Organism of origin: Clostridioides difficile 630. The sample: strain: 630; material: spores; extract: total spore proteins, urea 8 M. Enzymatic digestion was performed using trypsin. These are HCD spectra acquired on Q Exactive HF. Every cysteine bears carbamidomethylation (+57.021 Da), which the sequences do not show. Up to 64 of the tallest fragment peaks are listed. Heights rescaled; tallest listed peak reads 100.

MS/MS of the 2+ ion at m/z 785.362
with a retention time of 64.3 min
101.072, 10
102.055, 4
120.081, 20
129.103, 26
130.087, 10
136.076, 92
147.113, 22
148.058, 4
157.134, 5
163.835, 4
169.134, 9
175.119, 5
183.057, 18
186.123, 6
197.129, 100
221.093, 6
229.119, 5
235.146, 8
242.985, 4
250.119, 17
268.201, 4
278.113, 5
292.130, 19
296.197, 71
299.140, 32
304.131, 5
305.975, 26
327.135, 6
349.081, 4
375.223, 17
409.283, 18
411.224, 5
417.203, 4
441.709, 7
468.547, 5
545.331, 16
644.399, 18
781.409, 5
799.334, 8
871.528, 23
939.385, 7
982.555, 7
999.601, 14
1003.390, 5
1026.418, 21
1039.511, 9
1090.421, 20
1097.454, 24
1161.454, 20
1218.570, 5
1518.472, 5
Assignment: [+26.0157]-IGVIASGM[+15.9949]CCNFAK
Probability: 85%
Lower-ranked matches: anything else, probability 15%
PTMs: an acetaldehyde adduct on the N-terminus and oxidation on M8 | Calculated monoisotopic mass: 1568.7149 Da | Share of listed intensity explained: 48% | Backbone bonds with an ion: 7 of 13 | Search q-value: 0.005 | Precursor neutral mass: 1568.709 Da | Stretches of unproven order: I1-G2, G7-M8, C9-A13
Peaks accounted for: [(120.08, "F immonium"), (129.10, "y1-H2O"), (130.09, "y1-NH3"), (147.11, "y1"), (169.13, "a2"), (197.13, "b2"), (268.20, "a3"), (296.20, "b3"), (409.28, "b4"), (799.33, "y6"), (939.39, "y8-CH4SO"), (1003.39, "y8"), (1026.42, "y9-CH4SO"), (1090.42, "y9"), (1097.45, "y10-CH4SO"), (1161.45, "y10")]